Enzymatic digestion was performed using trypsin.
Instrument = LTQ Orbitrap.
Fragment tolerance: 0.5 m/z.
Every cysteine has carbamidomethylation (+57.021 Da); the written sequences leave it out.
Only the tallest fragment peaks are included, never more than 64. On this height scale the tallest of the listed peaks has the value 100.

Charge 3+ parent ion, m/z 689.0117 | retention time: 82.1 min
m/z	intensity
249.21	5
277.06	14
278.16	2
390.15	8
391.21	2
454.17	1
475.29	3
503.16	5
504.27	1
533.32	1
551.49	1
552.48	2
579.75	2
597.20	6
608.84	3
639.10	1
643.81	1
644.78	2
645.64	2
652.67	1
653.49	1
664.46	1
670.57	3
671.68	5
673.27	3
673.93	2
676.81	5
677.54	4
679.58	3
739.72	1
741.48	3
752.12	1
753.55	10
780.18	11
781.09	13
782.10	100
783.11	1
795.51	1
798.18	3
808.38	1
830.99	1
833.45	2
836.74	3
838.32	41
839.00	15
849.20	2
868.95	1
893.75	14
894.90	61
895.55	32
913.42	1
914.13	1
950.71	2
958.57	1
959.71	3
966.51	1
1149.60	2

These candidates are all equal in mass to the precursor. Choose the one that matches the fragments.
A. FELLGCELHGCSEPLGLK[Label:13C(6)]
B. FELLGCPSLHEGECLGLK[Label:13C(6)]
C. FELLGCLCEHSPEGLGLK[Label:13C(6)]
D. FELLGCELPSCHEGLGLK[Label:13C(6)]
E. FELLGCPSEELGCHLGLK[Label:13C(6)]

A, FELLGCELHGCSEPLGLK[Label:13C(6)]. Matches (b and y ions) = 14 for A, 10 for B, 11 for C, 12 for D and 9 for E.

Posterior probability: 99%
Marked peaks:
* 552.48 = y10^2
* 608.84 = y11^2 +L
* 673.27 = y12^2 +E
* 753.55 = y13^2 +C
* 782.10 = y14^2 +G
* 838.32 = y15^2 +L
* 894.90 = y16^2 +L
* 597.20 = y16^3
* 959.71 = y17^2 +E
* 277.06 = b2 +FE
* 390.15 = b3 +L
* 503.16 = b4 +L
* 849.20 = b7 +GCE
* 391.21 = b3 iso1
* 504.27 = b4 iso1